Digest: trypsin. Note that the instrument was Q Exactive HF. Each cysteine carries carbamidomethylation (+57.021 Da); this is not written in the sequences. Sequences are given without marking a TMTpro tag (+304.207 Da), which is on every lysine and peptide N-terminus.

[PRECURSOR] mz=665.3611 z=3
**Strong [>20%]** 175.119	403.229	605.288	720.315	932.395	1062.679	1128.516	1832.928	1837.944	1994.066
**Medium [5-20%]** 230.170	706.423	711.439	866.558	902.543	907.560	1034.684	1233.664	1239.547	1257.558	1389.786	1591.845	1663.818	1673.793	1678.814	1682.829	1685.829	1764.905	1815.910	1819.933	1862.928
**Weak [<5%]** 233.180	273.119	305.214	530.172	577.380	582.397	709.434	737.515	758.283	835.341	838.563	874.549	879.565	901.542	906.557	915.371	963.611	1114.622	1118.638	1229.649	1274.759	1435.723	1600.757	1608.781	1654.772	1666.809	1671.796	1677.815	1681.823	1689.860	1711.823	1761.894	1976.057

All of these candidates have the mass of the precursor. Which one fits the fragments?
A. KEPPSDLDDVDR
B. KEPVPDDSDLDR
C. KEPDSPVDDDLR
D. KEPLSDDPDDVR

KEPVPDDSDLDR, option B. Series b and y, matched ions: 7 for A, 15 for B, 9 for C and 7 for D.

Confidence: 99%
Peak assignments:
175.119	y1
403.229	y3
605.288	y5
720.315	y6
835.341	y7
932.395	y8
1128.516	y10
1257.558	y11
737.515	b1
866.558	b2
963.611	b3
1062.679	b4
1274.759	b6
1389.786	b7
1591.845	b9
273.119	y2-NH3
915.371	y8-NH3
1239.547	y11-H2O
838.563	a2
1034.684	a4
1994.066	p
530.172	internal PDDSD
305.214	intact tag